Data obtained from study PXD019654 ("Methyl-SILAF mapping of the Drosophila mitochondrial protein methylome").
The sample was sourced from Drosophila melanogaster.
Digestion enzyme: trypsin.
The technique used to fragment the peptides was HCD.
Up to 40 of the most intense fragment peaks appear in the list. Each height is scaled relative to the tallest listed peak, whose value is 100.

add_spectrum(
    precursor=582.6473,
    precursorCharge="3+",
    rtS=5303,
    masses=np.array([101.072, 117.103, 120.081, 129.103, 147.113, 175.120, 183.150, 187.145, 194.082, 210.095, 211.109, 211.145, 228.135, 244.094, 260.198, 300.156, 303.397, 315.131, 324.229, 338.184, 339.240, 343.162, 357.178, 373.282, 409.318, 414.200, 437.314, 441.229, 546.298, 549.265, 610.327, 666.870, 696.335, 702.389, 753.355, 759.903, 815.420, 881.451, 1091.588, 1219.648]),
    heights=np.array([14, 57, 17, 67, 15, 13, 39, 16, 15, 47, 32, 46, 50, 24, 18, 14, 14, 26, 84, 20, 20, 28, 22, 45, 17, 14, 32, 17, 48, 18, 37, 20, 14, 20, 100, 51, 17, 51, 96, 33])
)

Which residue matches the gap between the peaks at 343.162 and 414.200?
A gap of 71.038 fits alanine (A), residue mass 71.037.

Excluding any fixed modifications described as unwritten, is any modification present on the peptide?
Negative.

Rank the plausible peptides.
VQDAIGAPIKGFGETSR (99%)

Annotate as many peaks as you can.
imm. Q = 101.072, imm. F = 120.081, y1+ = 175.120, PI-CO internal = 183.150, b2-NH3+ = 211.109, PI internal = 211.145, b2+ = 228.135, QD internal = 244.094, DAI internal = 300.156, QDA internal = 315.131, PIK internal = 339.240, b3+ = 343.162, DAIG internal = 357.178, b4+ = 414.200, y8++ = 441.229, y10++ = 546.298, y5+ = 549.265, y12++ = 610.327, y13++ = 666.870, y6+ = 696.335, y14++ = 702.389, y7+ = 753.355, y15++ = 759.903, y16-NH3++ = 815.420, y8+ = 881.451, y10+ = 1091.588, y12+ = 1219.648

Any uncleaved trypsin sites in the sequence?
Missed cleavage count: 1; located after K10.

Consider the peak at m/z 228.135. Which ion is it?
The identity of the m/z 228.135 peak is b2+: the first 2 residues (VQ), charge 1+.

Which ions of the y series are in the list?
y1, y5, y6, y7, y8, y10, y12, y13, y14 and y15.

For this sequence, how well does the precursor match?
The error is +5.3 ppm, given a calculated m/z of 582.6442.